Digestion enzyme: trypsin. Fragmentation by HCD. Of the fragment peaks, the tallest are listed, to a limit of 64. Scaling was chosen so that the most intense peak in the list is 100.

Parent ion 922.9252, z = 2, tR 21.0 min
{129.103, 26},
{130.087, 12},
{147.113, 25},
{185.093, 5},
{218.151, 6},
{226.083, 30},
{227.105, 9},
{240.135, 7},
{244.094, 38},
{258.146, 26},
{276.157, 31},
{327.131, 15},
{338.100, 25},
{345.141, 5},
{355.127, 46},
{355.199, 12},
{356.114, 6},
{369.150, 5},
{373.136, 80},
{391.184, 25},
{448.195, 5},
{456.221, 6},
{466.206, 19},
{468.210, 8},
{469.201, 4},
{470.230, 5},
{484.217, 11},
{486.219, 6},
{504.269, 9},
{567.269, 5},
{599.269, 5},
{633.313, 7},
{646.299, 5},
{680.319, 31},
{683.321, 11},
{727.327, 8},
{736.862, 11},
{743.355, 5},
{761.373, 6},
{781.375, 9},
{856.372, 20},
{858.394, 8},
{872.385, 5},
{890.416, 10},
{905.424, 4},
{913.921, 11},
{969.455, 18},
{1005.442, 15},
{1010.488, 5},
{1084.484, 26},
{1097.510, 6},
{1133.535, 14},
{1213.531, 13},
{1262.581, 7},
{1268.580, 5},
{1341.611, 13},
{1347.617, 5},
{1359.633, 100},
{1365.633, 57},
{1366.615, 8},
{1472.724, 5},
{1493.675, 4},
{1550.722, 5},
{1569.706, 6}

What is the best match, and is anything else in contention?
#1 ENELPEKDEQEIDEK (confidence 99%)

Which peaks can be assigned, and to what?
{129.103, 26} y1-H2O,
{130.087, 12} y1-NH3,
{147.113, 25} y1,
{185.093, 5} unknown,
{218.151, 6} unknown,
{226.083, 30} b2-H2O,
{227.105, 9} int(PE),
{240.135, 7} unknown,
{244.094, 38} b2,
{258.146, 26} y2-H2O,
{276.157, 31} y2,
{327.131, 15} unknown,
{338.100, 25} unknown,
{345.141, 5} a3,
{355.127, 46} b3-H2O,
{355.199, 12} int(PEK),
{356.114, 6} b3-NH3,
{369.150, 5} unknown,
{373.136, 80} b3,
{391.184, 25} y3,
{448.195, 5} unknown,
{456.221, 6} unknown,
{466.206, 19} unknown,
{468.210, 8} b4-H2O,
{469.201, 4} unknown,
{470.230, 5} int(PEKD),
{484.217, 11} unknown,
{486.219, 6} b4,
{504.269, 9} y4,
{567.269, 5} y9^2,
{599.269, 5} int(PEKDE),
{633.313, 7} y5,
{646.299, 5} unknown,
{680.319, 31} y11^2,
{683.321, 11} unknown,
{727.327, 8} int(PEKDEQ),
{736.862, 11} y12^2,
{743.355, 5} y6-H2O,
{761.373, 6} y6,
{781.375, 9} unknown,
{856.372, 20} unknown,
{858.394, 8} unknown,
{872.385, 5} unknown,
{890.416, 10} y7,
{905.424, 4} unknown,
{913.921, 11} prec-H2O^2,
{969.455, 18} unknown,
{1005.442, 15} y8,
{1010.488, 5} unknown,
{1084.484, 26} b9,
{1097.510, 6} unknown,
{1133.535, 14} y9,
{1213.531, 13} unknown,
{1262.581, 7} y10,
{1268.580, 5} unknown,
{1341.611, 13} y11-H2O,
{1347.617, 5} unknown,
{1359.633, 100} y11,
{1365.633, 57} unknown,
{1366.615, 8} unknown,
{1472.724, 5} y12,
{1493.675, 4} unknown,
{1550.722, 5} unknown,
{1569.706, 6} b13